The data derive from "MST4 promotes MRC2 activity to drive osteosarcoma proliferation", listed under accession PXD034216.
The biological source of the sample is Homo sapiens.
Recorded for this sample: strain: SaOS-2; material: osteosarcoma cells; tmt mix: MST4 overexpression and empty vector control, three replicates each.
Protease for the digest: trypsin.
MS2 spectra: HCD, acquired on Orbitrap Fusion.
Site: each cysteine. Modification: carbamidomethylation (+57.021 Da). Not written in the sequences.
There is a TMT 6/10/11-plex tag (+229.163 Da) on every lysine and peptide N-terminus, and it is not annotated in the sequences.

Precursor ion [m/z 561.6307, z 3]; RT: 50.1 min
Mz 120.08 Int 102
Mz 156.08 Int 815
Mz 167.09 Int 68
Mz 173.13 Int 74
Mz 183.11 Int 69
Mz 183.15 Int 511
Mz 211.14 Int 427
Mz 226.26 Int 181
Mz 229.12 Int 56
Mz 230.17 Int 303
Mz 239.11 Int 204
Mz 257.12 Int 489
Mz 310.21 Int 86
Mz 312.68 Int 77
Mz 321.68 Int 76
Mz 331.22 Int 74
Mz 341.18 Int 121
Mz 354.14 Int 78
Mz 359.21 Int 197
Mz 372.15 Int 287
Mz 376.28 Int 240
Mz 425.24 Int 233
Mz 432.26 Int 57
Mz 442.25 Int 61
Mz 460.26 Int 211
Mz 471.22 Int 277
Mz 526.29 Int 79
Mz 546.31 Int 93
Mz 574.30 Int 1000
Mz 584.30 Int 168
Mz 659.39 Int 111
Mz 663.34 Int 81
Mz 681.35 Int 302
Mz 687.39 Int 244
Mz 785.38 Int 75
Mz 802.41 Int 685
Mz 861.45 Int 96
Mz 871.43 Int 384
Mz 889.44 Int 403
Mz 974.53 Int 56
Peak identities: 156.08 y1 | 257.12 y2 | 372.15 y3 | 471.22 y4 | 584.30 y5 | 681.35 y6 | 341.18 y6++ | 359.21 b1 | 460.26 b2 | 574.30 b3 | 687.39 b4 | 802.41 b5 | 889.44 b6 | 239.11 y2-H2O | 354.14 y3-H2O | 663.34 y6-H2O | 442.25 b2-H2O | 785.38 b5-NH3 | 871.43 b6-H2O | 331.22 a1 | 432.26 a2 | 546.31 a3 | 659.39 a4 | 861.45 a6 | 183.15 LP-CO internal | 211.14 LP internal | 229.12 LD internal | 310.21 PLV internal | 425.24 PLVD internal | 526.29 PLVDT internal | 230.17 whole tag
Ranked matches:
1. ETNLDSLPLVDTH	0.99
Mods: only the fixed ones
Elemental formula: C70[13C]4H120N17[15N]O26
Share of listed intensity explained: 90%
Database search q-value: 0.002
Source protein: Vimentin (VIM, P08670)
Organism: Homo sapiens
Measured neutral mass: 1681.870 Da
Residues the ladder does not order: none